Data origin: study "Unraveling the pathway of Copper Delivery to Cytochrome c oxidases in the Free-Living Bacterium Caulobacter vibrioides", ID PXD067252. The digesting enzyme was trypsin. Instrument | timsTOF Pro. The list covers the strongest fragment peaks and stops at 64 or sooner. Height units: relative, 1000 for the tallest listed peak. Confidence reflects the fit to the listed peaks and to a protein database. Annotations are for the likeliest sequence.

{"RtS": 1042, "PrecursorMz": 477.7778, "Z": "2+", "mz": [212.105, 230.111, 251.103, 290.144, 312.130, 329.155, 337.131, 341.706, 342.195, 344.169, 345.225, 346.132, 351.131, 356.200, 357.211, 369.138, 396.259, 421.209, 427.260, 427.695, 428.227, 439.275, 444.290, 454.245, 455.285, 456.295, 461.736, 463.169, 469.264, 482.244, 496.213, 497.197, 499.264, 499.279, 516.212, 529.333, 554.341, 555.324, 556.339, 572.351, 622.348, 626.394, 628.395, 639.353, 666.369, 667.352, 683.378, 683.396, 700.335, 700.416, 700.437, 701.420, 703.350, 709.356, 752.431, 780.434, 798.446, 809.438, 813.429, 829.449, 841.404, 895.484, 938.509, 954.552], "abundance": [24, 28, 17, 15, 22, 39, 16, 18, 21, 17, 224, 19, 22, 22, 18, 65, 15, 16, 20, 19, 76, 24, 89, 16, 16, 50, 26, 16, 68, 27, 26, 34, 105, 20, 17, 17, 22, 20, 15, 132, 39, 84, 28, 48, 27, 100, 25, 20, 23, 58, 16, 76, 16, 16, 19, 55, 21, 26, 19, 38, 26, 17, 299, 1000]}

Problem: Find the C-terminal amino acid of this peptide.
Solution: It is arginine (R).

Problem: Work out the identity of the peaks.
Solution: y4 (456.295), y6 (626.394), y8 (798.446), b3 (329.155), b4 (428.227), b5 (499.264), b7 (667.352), b8 (780.434), b3-NH3 (312.130), b5-NH3 (482.244), b6-NH3(2+) (290.144), a7 (639.353), p-NH3(2+) (469.264), p (954.552)

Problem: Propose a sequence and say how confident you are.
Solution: {"RGDVAPAIR": "near certain, 99%"}

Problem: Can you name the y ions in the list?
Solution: y4, y6 and y8.

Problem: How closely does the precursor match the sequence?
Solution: Against the calculated m/z of 477.7776, the error is +0.4 ppm.

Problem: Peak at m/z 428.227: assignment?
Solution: m/z 428.227 is assigned as b4, that is, the first 4 residues (RGDV), charge 1+.